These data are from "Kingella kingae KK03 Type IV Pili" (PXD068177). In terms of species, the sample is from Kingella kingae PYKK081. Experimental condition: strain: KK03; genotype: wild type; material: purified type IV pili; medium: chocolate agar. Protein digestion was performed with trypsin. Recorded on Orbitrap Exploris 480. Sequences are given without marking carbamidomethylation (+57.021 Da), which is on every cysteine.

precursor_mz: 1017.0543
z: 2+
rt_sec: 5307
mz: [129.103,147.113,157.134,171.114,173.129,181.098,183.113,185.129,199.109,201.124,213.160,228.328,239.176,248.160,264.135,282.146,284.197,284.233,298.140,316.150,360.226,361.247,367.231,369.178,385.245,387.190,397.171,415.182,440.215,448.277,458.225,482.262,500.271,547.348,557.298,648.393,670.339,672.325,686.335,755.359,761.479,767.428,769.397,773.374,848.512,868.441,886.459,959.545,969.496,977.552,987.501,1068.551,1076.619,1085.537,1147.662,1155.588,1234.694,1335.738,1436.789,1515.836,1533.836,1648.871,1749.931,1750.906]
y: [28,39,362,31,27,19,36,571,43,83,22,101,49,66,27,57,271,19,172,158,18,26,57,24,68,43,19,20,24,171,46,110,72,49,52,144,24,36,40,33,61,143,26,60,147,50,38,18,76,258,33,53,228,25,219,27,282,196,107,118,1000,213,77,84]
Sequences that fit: {"AIVTDPTTSAVESLTVSITK": "firm, 99%"}
Modified residues: none
Chemical formula: C88H153N21O33
Monoisotopic mass: 2032.0940 Da
Error: +0.0 ppm
Cleavages seen: 18 of 19
Source protein: Lipoprotein GNA1870 C terminal like (NCTC10529_00687, A0AAX2J235)
Protein's organism: Kingella kingae
Neutral mass: 2032.094 Da
Identified fragments: 129.103 [y1-H2O] | 147.113 [y1] | 157.134 [a2] | 171.114 [int. AV] | 173.129 [int. VT-CO] | 181.098 [int. PT-H2O] | 183.113 [int. VT-H2O] | 185.129 [b2] | 199.109 [int. PT] | 201.124 [int. VT] | 213.160 [int. IV] | 248.160 [y2] | 284.197 [b3] | 298.140 [int. VTD-H2O] | 316.150 [int. VTD] | 361.247 [y3] | 367.231 [b4-H2O] | 385.245 [b4] | 387.190 [int. PTTS] | 415.182 [int. TDPT] | 448.277 [y4] | 458.225 [int. PTTSA] | 482.262 [b5-H2O] | 500.271 [b5] | 547.348 [y5] | 557.298 [int. PTTSAV] | 648.393 [y6] | 761.479 [y7] | 767.428 [y15(2+)] | 848.512 [y8] | 868.441 [b9-H2O] | 886.459 [b9] | 959.545 [y9-H2O] | 977.552 [y9] | 1076.619 [y10] | 1147.662 [y11] | 1234.694 [y12] | 1335.738 [y13] | 1436.789 [y14] | 1515.836 [y15-H2O] | 1533.836 [y15] | 1648.871 [y16] | 1749.931 [y17]